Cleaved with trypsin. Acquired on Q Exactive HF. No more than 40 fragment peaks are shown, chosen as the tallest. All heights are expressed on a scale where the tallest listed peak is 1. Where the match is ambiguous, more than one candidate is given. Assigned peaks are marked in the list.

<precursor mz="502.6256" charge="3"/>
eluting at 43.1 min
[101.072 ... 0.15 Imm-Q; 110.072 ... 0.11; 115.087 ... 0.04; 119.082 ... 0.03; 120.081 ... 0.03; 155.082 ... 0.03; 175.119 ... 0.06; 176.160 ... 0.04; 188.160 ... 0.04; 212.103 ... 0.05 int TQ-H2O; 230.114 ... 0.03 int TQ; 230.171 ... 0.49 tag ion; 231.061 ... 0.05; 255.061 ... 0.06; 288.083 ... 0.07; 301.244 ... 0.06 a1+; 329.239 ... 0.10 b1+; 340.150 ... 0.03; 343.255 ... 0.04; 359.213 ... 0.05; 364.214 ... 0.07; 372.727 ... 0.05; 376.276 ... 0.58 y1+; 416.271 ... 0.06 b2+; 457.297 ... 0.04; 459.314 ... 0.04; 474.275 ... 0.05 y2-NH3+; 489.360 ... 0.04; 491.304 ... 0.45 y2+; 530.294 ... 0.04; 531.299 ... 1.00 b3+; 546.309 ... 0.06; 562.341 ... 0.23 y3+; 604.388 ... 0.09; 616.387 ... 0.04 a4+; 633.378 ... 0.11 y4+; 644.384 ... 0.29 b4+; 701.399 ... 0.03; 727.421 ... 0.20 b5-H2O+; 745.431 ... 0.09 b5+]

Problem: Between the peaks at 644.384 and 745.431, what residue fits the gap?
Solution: Delta = 101.047; match: threonine (T) (residue mass 101.048).

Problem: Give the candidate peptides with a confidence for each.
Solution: (+229.16)-VSDLTQAAN(+0.98)K(+229.16) (confidence 0.99)

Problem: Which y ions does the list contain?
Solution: y1, y2, y3 and y4.

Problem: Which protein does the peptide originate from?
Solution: Desmin (Des, P31001), residues 299 to 308.

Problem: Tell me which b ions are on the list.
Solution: b1, b2, b3, b4 and b5.

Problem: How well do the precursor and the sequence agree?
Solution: Taking 502.6240 as the calculated m/z, the error equals +3.1 ppm.